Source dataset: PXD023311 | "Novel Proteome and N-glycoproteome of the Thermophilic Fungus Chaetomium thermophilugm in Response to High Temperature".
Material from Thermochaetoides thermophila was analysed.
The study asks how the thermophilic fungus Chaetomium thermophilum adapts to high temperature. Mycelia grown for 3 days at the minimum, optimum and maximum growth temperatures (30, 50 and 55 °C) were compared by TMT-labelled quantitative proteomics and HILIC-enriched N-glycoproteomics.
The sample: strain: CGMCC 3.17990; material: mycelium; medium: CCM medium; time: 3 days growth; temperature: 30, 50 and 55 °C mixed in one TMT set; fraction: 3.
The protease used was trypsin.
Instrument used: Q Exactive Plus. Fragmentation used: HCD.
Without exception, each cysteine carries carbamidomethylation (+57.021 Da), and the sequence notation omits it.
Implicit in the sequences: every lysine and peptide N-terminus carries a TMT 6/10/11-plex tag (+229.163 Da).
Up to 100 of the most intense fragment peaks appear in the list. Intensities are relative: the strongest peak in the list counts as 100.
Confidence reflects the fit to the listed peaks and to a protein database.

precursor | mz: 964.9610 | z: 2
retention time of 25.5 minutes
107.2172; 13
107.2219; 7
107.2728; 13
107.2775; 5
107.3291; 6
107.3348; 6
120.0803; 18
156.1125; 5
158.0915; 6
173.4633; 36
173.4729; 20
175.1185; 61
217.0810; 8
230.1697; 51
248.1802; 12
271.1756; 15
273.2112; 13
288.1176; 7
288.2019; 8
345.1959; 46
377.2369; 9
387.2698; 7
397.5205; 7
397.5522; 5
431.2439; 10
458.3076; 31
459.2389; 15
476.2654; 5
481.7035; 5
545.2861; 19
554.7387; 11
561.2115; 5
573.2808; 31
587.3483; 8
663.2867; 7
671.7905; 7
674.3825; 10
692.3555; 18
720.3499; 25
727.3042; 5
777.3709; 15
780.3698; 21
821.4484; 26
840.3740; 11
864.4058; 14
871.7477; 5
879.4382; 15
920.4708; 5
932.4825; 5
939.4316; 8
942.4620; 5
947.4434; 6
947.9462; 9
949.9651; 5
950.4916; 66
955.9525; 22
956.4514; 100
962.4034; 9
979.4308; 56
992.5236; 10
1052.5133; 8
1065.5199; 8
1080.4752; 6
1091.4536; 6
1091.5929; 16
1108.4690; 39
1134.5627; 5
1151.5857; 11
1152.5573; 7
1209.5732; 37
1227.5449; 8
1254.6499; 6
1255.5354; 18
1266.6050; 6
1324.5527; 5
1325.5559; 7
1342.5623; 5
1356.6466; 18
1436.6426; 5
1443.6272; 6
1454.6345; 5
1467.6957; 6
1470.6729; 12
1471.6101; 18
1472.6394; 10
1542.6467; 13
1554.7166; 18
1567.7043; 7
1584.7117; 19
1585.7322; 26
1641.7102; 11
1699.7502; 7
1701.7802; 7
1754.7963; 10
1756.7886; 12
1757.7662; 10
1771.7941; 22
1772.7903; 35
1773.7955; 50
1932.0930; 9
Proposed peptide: DNNFGSDEFSEAVLR 99%
Mods: only the fixed ones | Elemental formula: C80[13C]4H126N21[15N]O30 | Calculated mass: 1927.9115 Da | Bond coverage: 14 of 14 | Measured neutral mass: 1927.907 Da
Fragment ions: 120.0803 (immonium F); 158.0915 (y1-NH3); 175.1185 (y1); 217.0810 (internal SE); 230.1697 (tag ion); 271.1756 (y2-NH3); 288.1176 (internal SEA); 288.2019 (y2); 345.1959 (b1); 387.2698 (y3); 431.2439 (a2); 458.3076 (y4); 459.2389 (b2); 545.2861 (a3); 573.2808 (b3); 587.3483 (y5); 674.3825 (y6); 692.3555 (a4); 720.3499 (b4); 777.3709 (b5); 821.4484 (y7); 864.4058 (b6); 932.4825 (y8-H2O); 950.4916 (y8); 955.9525 (prec-H2O²⁺); 956.4514 (prec-NH3²⁺); 962.4034 (b7-NH3); 979.4308 (b7); 1065.5199 (y9); 1080.4752 (a8); 1091.4536 (b8-NH3); 1108.4690 (b8); 1152.5573 (y10); 1209.5732 (y11); 1227.5449 (a9); 1255.5354 (b9); 1324.5527 (b10-H2O); 1325.5559 (b10-NH3); 1342.5623 (b10); 1356.6466 (y12); 1470.6729 (y13); 1471.6101 (b11); 1542.6467 (b12); 1567.7043 (y14-NH3); 1584.7117 (y14); 1641.7102 (b13); 1754.7963 (b14)